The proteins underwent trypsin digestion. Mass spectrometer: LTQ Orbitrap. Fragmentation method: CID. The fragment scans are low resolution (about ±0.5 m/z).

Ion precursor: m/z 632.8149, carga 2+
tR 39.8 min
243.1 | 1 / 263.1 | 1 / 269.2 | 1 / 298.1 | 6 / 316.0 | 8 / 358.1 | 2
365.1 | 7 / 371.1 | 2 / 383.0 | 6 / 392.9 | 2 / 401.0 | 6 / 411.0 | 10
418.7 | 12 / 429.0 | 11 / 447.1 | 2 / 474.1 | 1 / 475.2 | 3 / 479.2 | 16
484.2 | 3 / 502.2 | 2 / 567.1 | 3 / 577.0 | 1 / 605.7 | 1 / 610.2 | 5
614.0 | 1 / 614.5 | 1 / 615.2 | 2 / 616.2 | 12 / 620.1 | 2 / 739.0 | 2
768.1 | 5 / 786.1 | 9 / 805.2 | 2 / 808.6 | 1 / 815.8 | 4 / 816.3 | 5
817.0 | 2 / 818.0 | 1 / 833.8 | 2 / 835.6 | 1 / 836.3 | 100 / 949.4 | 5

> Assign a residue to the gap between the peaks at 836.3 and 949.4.
The step is 113.1; leucine or isoleucine (L/I) has residue mass 113.1 and matches it.

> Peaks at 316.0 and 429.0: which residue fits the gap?
The peaks are 113.0 apart, matching leucine or isoleucine (L/I) with residue mass 113.1.

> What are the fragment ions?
[(479.2, "y4"), (610.2, "y5"), (836.3, "y7"), (418.7, "y7(2+)"), (949.4, "y8"), (475.2, "y8(2+)"), (316.0, "b3"), (429.0, "b4"), (786.1, "b7"), (567.1, "b10(2+)"), (365.1, "y3-NH3"), (298.1, "b3-H2O"), (411.0, "b4-H2O"), (768.1, "b7-H2O"), (401.0, "a4")]

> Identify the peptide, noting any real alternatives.
EGEIPEMPIHL
Certainty: very strong, 99%
Competing matches: none found

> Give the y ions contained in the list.
y4, y5, y7 and y8.

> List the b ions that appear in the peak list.
b3, b4, b7 and b10.